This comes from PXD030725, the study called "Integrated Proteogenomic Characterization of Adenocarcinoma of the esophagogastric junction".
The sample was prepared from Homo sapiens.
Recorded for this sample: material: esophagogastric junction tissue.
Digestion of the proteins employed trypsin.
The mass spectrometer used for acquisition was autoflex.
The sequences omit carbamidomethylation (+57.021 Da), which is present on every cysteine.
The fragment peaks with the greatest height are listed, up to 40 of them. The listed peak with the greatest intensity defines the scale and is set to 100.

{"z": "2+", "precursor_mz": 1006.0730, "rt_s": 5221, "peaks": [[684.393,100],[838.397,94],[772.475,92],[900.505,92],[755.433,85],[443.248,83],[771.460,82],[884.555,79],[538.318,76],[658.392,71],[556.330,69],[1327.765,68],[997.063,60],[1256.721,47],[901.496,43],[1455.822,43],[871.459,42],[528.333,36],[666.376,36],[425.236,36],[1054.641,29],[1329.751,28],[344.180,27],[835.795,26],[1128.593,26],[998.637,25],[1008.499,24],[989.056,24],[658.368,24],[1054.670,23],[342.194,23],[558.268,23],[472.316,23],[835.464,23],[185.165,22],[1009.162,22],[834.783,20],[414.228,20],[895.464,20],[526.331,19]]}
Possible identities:
* LVETLQADSGLLLDALLAR 0.99
PTMs: none
Precursor error: -2.3 ppm
Share of listed intensity explained: 59%
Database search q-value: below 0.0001
From protein: Nucleolar protein 3 (NOL3, O60936)
Position in protein: 19-37
Observed mass: 2010.131 Da
Order taken from the database: L1-E3, D8-S9, G10-L11, D14-A15, L16-R19
Ion assignments:
* 472.316 = y4
* 658.392 = y6
* 771.460 = y7
* 884.555 = y8
* 1054.670 = y10
* 1256.721 = y12
* 1327.765 = y13
* 1455.822 = y14
* 835.464 = y16++
* 443.248 = b4
* 556.330 = b5
* 684.393 = b6
* 755.433 = b7
* 526.331 = y5-NH3
* 425.236 = b4-H2O
* 538.318 = b5-H2O
* 666.376 = b6-H2O
* 185.165 = a2
* 997.063 = p-H2O++
* 344.180 = int(ETL)